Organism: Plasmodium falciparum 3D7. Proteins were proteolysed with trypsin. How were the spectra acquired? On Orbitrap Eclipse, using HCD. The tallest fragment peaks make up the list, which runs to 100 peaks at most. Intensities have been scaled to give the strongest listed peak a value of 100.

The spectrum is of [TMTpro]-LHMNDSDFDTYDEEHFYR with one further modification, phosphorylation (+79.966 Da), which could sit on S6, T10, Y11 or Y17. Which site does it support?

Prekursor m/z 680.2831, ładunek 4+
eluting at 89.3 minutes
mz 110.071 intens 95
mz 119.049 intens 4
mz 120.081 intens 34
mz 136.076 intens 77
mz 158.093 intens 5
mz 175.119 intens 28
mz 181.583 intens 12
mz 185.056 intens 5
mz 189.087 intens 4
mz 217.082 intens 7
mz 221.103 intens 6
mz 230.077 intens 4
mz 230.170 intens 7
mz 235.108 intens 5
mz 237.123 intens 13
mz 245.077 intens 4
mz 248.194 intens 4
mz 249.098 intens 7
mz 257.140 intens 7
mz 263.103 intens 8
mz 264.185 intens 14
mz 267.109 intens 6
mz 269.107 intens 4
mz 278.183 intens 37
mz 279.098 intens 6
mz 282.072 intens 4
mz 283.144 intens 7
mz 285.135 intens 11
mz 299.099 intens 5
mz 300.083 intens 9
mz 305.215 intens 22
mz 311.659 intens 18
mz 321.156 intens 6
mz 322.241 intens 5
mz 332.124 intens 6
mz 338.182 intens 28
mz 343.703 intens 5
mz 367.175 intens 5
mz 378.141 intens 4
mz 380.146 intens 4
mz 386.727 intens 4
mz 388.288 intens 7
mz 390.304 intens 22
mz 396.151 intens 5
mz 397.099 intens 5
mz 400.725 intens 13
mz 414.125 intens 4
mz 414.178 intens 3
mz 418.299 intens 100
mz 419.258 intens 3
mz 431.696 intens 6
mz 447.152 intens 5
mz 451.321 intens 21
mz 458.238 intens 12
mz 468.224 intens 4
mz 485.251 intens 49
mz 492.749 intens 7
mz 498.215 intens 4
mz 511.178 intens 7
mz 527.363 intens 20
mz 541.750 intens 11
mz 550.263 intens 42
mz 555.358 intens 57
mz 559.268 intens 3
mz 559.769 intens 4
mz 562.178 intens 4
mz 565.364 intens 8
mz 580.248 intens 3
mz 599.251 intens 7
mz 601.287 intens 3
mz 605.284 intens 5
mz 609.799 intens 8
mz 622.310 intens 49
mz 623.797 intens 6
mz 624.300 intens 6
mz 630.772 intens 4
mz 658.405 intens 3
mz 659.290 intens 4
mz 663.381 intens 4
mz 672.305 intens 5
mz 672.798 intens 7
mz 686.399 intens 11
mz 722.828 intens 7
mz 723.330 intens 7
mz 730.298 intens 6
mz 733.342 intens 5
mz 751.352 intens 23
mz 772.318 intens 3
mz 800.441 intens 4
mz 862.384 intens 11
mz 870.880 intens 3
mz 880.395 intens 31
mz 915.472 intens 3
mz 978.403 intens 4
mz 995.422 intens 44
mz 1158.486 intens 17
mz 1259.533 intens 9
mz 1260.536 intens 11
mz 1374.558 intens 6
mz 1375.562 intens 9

b7(2+) at 599.251, b9(2+) at 730.298 and y9 at 1259.533 can be explained by S6 but not by T10. Localization to S6 is in line with b7(2+) at 599.251, y8 at 1158.486 and y9 at 1259.533; localization to Y11 is not. For y3 at 485.251, y4 at 622.310 and y7 at 995.422, S6 gives a match and placement on Y17 gives none. Modified at S6: [TMTpro]-LHMNDS[Phospho]DFDTYDEEHFYR.

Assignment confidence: secure
Assigned peaks:
418.299 → b1
110.071 → imm. H
136.076 → imm. Y
555.358 → b2
622.310 → y4
485.251 → y3
995.422 → y7
550.263 → b7-H3PO4(2+)
278.183 → b2(2+)
120.081 → imm. F
880.395 → y6
338.182 → y2
175.119 → y1
751.352 → y5
390.304 → a1
305.215 → tag ion
527.363 → a2
311.659 → y4(2+)
1158.486 → y8
400.725 → b4(2+)
458.238 → b5(2+)
862.384 → y6-H2O
686.399 → b3
1260.536 → y9 13C
285.135 → internal-HF
1259.533 → y9
1375.562 → y10 13C
263.103 → internal-DF
249.098 → internal-EH-H2O
492.749 → b6-H3PO4(2+)
599.251 → b7(2+)
511.178 → internal-DEEH
217.082 → internal-DT
257.140 → internal-HF-CO
431.696 → y6-H2O(2+)
624.300 → b8-H3PO4(2+) 13C
730.298 → b9(2+)
279.098 → internal-YD
267.109 → internal-EH
321.156 → y2-NH3
623.797 → b8-H3PO4(2+)
1374.558 → y10
343.703 → b3(2+)
367.175 → y5-H2O(2+)
235.108 → internal-DF-CO
396.151 → internal-EEH
605.284 → y4-NH3
158.093 → y1-NH3
733.342 → y5-H2O
498.215 → y7(2+)
378.141 → internal-EEH-H2O
468.224 → y3-NH3
978.403 → y7-NH3
230.077 → internal-ND
269.107 → internal-HM
245.077 → internal-DE
380.146 → internal-DTY
800.441 → b4
189.087 → internal-DT-CO
414.178 → internal-EHF
658.405 → a3
870.880 → b12-H3PO4(2+)
915.472 → b5